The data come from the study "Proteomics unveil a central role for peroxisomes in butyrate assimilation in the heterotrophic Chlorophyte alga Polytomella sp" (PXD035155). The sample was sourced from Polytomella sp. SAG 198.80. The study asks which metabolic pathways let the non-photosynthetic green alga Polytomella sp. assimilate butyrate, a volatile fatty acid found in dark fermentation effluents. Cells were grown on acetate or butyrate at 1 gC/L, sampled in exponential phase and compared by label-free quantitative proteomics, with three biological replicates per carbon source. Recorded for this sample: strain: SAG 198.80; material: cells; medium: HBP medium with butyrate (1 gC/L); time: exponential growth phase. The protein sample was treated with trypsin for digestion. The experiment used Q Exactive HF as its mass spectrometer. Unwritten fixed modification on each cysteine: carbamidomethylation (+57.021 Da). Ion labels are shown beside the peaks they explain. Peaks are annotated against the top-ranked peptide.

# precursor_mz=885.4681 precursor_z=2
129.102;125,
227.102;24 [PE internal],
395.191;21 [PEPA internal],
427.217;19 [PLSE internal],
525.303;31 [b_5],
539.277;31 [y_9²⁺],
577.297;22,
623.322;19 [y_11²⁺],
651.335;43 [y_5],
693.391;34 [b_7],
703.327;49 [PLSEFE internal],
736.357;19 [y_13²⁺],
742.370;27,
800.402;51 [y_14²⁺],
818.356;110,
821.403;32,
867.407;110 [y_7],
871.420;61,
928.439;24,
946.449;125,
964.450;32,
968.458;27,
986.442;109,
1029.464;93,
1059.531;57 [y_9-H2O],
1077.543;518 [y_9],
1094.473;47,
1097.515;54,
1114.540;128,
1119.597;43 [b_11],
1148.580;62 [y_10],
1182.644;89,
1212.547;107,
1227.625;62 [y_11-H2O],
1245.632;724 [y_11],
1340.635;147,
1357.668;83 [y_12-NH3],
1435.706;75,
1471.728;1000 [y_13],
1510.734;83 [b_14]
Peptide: GLKPEPAPLSEFEDKL
Probability correct: 99%
Modifications: none
Chemical formula: C81H128N18O26
Monoisotopic mass: 1768.9247 Da
Precursor mass error: -1.7 ppm
Backbone bonds with an ion: 8 of 15
Protein: Elongation factor Tu, chloroplastic (PPAR00522_LOCUS3207, A0A6U0UDS7)
Location: 830-845
Order taken from the database: G1-L2, P4-E5, P8-L9, S10-E11, F12-D14, K15-L16